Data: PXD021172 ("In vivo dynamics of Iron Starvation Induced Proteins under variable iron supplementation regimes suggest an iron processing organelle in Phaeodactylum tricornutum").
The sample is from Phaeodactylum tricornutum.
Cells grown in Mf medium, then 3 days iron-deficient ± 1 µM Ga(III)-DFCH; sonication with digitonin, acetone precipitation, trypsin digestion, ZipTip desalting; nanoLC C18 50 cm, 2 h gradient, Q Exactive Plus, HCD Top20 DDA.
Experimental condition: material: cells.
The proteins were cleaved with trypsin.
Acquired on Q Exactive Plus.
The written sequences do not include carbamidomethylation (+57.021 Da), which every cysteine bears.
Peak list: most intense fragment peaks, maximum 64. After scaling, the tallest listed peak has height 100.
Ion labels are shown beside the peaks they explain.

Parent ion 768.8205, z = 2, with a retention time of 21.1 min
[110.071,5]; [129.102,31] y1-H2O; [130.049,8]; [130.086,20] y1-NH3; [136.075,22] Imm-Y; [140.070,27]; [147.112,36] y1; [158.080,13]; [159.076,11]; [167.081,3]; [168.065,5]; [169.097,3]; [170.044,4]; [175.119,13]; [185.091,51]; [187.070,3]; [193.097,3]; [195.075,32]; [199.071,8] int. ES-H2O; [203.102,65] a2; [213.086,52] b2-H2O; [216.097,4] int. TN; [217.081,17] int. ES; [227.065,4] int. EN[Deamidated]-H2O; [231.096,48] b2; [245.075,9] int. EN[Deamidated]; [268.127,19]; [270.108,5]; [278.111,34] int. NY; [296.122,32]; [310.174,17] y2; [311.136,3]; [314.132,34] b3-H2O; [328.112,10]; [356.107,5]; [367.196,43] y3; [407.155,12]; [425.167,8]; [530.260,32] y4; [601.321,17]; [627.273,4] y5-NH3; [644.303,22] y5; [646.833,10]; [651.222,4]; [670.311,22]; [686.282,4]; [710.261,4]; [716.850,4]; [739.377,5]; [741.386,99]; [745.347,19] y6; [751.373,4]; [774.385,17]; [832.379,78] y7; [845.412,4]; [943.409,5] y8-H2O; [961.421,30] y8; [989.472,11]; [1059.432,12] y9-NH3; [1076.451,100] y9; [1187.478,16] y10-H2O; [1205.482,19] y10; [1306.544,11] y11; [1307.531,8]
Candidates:
#1 ETTEN[Deamidated]ESTNYGYK (very high)
Molecular formula: C64H93N15O29 | Precursor error: +0.1 ppm | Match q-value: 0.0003 | Stretches of unproven order: E1-T2